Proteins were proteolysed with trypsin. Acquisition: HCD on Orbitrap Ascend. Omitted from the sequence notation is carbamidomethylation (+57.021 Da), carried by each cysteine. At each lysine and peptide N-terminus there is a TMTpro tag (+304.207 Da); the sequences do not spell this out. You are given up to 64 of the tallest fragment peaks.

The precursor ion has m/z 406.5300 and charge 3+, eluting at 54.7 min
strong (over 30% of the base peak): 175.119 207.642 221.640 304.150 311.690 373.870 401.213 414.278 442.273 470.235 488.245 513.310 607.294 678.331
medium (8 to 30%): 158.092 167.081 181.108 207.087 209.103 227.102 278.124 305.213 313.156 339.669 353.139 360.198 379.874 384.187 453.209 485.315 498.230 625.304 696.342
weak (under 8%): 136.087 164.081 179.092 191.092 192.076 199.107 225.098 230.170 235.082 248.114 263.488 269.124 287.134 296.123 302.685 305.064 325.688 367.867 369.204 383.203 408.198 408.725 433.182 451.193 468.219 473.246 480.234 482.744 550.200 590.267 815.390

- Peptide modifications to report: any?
  Yes. The peptide carries the following: phosphorylation on S4.

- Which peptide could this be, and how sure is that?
  HAHS(ph)PER, firm

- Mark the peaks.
  y1-NH3 158.09
y1 175.12
int. AH-CO 181.11
int. PE-CO 199.11
int. AH 209.10
b1^2+ 221.64
int. PE 227.10
y2-NH3 287.13
y5-H3PO4^2+ 304.15
int. HS(ph) 305.06
whole tag 305.21
b3^2+ 325.69
y6-H3PO4^2+ 339.67
y5^2+ 353.14
b4-H3PO4^2+ 360.20
prec-H3PO4^3+ 373.87
y3-H2O 383.20
y3-NH3 384.19
y3 401.21
b5-H3PO4^2+ 408.73
a1 414.28
b1 442.27
y4-H3PO4 470.24
b6-H3PO4^2+ 473.25
a2 485.32
b2 513.31
y4-H2O 550.20
y5-H3PO4 607.29
y6-H3PO4 678.33

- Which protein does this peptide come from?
  VWFA and cache domain-containing protein 1 (CACHD1, Q5VU97), residues 1175 to 1181.

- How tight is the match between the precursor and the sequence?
  The calculated value is m/z 406.5298, and the resulting error is +0.6 ppm.

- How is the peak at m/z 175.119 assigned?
  The ion y1 gives the peak at m/z 175.119; it corresponds to the last residue (R), charge 1+.